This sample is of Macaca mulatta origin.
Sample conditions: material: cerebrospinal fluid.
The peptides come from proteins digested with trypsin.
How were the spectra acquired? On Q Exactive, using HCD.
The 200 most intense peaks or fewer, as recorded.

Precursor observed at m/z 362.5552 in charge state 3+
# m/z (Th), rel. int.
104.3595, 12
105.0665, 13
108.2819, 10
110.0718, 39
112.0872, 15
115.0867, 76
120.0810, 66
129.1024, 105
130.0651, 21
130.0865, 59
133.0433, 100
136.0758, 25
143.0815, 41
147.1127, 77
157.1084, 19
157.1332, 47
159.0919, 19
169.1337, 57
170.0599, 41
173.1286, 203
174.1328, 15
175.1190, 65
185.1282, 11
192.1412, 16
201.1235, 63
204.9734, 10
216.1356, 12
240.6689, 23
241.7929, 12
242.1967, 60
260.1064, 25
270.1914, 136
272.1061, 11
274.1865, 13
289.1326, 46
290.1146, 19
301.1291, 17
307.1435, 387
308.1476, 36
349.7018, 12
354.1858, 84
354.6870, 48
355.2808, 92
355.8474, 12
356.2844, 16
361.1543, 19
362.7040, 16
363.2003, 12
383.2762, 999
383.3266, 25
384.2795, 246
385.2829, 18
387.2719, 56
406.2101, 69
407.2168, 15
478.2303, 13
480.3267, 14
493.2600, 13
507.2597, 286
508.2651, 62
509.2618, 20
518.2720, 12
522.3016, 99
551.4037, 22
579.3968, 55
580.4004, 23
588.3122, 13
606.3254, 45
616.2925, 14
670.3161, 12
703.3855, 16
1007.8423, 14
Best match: RILPVTVC[Carbamidomethyl]K
Confidence: 0.99
Also possible: n/a
Mods: carbamidomethylation on C8
Formula: C48H88N14O12S
Calculated monoisotopic mass: 1084.6427 Da
Order not fixed by the main ion series: R1-I2
What each peak is: 112.0872 is Imm-R-NH3, 129.1024 is y1-H2O, 130.0865 is y1-NH3, 133.0433 is Imm-C(cam), 147.1127 is y1, 173.1286 is int(VT-CO), 174.1328 is int(VT-CO) iso1, 192.1412 is b3 2+, 201.1235 is int(VT), 240.6689 is b4 2+, 242.1967 is a2, 260.1064 is int(VC[Carbamidomethyl]), 270.1914 is b2, 289.1326 is y2-H2O, 290.1146 is y2-NH3, 307.1435 is y2, 308.1476 is y2 iso1, 355.2808 is a3, 356.2844 is a3 iso1, 361.1543 is int(TVC[Carbamidomethyl]), 383.2762 is b3, 384.2795 is b3 iso1, 385.2829 is b3 iso2, 406.2101 is y3, 407.2168 is y3 iso1, 480.3267 is b4, 507.2597 is y4, 508.2651 is y4 iso1, 551.4037 is a5, 579.3968 is b5, 580.4004 is b5 iso1, 588.3122 is y5-H2O, 606.3254 is y5, 703.3855 is y6